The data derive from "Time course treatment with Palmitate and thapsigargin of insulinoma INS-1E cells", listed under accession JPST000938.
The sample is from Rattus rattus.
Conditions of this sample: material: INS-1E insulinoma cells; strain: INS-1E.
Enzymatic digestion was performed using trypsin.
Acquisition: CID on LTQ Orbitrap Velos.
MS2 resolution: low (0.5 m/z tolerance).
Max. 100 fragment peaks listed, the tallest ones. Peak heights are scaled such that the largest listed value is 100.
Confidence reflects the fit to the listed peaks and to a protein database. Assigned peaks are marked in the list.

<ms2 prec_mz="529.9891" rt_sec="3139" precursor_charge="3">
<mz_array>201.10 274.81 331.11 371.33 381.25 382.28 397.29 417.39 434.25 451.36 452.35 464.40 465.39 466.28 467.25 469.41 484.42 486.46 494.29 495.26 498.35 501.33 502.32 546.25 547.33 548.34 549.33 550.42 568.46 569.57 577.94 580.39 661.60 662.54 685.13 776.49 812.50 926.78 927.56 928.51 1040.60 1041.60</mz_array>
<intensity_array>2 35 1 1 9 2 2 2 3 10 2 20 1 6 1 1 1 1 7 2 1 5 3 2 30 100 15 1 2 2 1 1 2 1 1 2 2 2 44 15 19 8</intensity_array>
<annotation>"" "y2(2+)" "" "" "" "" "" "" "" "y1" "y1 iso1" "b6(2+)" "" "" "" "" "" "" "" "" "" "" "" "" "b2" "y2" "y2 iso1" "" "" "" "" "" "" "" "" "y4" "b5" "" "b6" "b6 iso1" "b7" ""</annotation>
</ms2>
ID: [iTRAQ8plex]-EIPPADIPK[iTRAQ8plex], probability 99%
Theoretical neutral mass: 1586.9493 Da
Error: -2.4 ppm
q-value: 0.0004
Neutral mass: 1586.945 Da
Order not fixed by the main ion series: E1-I2, P3-A5